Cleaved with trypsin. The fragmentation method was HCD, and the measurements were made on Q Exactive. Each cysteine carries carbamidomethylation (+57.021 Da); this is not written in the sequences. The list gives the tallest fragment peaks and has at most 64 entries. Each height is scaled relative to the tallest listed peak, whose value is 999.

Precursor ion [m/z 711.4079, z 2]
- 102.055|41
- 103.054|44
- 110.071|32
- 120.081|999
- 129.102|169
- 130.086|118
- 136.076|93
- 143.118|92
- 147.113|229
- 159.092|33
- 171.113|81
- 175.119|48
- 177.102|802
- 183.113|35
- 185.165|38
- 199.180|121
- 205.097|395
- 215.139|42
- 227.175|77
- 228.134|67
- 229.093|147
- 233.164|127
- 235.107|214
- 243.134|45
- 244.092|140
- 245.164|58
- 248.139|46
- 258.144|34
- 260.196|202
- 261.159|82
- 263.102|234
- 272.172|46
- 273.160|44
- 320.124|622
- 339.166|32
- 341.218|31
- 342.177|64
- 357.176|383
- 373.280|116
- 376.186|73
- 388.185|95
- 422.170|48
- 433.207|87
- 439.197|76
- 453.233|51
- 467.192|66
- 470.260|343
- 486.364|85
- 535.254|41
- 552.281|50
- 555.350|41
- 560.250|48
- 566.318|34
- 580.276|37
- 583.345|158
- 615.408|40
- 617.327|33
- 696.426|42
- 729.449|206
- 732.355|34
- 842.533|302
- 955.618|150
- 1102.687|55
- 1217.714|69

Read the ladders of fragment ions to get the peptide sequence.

Converting the precursor at m/z 711.4079 (2+) to neutral mass gives 1420.801 Da.

Here is the y series, read from the C-terminus and starting from water plus a proton (19.018):
y1 147.113: +128.095 = K
y2 260.196: +113.083 = L/I
y3 373.280: +113.084 = L/I
y4 486.364: +113.084 = L/I
y5 615.408: +129.044 = E
y6 729.449: +114.041 = N
y7 842.533: +113.084 = L/I
y8 955.618: +113.085 = L/I
y9 1102.687: +147.069 = F
y10 1217.714: +115.027 = D
What is left from the last y ion to MH+: 204.09 = a mass that would fit F + G

b ladder, read from the N-terminal end, beginning with a proton (1.007):
b2 205.097: +204.090 = a mass that would fit F + G
b3 320.124: +115.027 = D
b4 467.192: +147.068 = F
b5 580.276: +113.084 = L/I

That gives [204.090 Da]DFLLNELLLK; these steps do not settle the rest. Any L could be I.

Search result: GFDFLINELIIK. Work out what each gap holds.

GF accounts for the 204.090 gap (calc. 204.090).
The peptide's calculated mass is 1420.797 Da.

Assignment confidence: firm
Assigned peaks: {"imm. E": 102.055, "imm. F": 120.081, "y_1-H2O": 129.102, "y_1-NH3": 130.086, "y_1": 147.113, "a_2": 177.102, "int(LI-CO)": 199.180, "b_2": 205.097, "int(EL-CO)": 215.139, "int(LI)": 227.175, "int(IN)": 228.134, "int(FL-CO)": 233.164, "int(FD-CO)": 235.107, "int(EL)": 243.134, "int(NE)": 244.092, "y_2": 260.196, "int(FL)": 261.159, "int(FD)": 263.102, "b_3": 320.124, "int(INE-H2O)": 339.166, "int(LIN)": 341.218, "int(INE)": 357.176, "y_3": 373.280, "int(DFL)": 376.186, "a_4": 439.197, "b_4": 467.192, "int(LINE)": 470.260, "y_4": 486.364, "a_5": 552.281, "b_5": 580.276, "y_5": 615.408, "y_6": 729.449, "y_7": 842.533, "y_8": 955.618, "y_9": 1102.687, "y_10": 1217.714}